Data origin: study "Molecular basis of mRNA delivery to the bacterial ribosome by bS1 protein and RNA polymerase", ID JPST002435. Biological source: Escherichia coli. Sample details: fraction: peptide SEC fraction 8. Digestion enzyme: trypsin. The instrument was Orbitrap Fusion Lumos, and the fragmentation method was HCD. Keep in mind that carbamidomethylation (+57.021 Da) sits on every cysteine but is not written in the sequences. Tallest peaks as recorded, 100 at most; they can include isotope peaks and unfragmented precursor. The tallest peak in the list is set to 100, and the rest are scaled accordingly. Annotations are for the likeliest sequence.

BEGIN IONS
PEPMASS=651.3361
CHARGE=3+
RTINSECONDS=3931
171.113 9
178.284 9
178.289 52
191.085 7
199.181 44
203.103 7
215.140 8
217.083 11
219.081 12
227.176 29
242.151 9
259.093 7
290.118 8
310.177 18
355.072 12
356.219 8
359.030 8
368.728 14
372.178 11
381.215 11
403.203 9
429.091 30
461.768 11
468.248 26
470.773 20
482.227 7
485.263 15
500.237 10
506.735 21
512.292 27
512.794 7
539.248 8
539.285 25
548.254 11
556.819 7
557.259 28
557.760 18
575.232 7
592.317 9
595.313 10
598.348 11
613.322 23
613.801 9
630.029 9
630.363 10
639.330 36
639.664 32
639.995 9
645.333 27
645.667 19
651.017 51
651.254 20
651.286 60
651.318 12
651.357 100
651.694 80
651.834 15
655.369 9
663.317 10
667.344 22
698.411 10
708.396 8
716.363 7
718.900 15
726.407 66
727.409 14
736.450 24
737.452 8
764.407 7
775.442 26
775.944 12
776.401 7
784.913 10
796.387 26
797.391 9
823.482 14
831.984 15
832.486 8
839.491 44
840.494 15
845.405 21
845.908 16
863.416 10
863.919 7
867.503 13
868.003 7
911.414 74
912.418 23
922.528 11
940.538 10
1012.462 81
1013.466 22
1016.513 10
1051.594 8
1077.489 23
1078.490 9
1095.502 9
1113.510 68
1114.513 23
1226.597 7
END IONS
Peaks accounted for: y2 at 310.18, y3 at 381.22, y4 at 468.25, y5 at 539.29, y6 at 667.34, y7 at 796.39, y8 at 911.41, y9 at 1012.46, y9++ at 506.74, y10 at 1113.51, y10++ at 557.26, y11 at 1226.60, y11++ at 613.80, y16++ at 863.42, b2 at 227.18, b3 at 356.22, b4 at 485.26, b5 at 598.35, b6 at 655.37, b7 at 726.41, b8 at 839.49, b9 at 940.54, y10-H2O at 1095.50, y10-H2O++ at 548.25, b7-H2O at 708.40, b9-H2O at 922.53, a2 at 199.18, a7 at 698.41, p-H2O+++ at 645.33, LG internal at 171.11, TT internal at 203.10, IT internal at 215.14, TD internal at 217.08, LGA internal at 242.15, EE internal at 259.09, LEE internal at 372.18, y10++ iso1 at 557.76, p-H2O+++ iso1 at 645.67, b7 iso1 at 727.41, y7 iso1 at 797.39, b8 iso1 at 840.49, y16++ iso1 at 863.92, y8 iso1 at 912.42, y9 iso1 at 1013.47, y10 iso1 at 1114.51
Matches:
- LLEELGAITTDEQASAYK | 0.99
Modifications: none
Calculated monoisotopic mass: 1950.9786 Da
Error: +4.0 ppm
Bonds covered: 15 of 17
Source protein: ATP-dependent RNA helicase HrpA (hrpA, P43329)
Taxon: Escherichia coli
Probable second peptide in the scan: M(ox)AALIQSGLDLSPIITHR/3 at m/z 651.36, with b2 at 219.08, b3 at 290.12, b4 at 403.20, y6 at 736.45, y7 at 823.48, b10 at 1016.51, y9 at 1051.59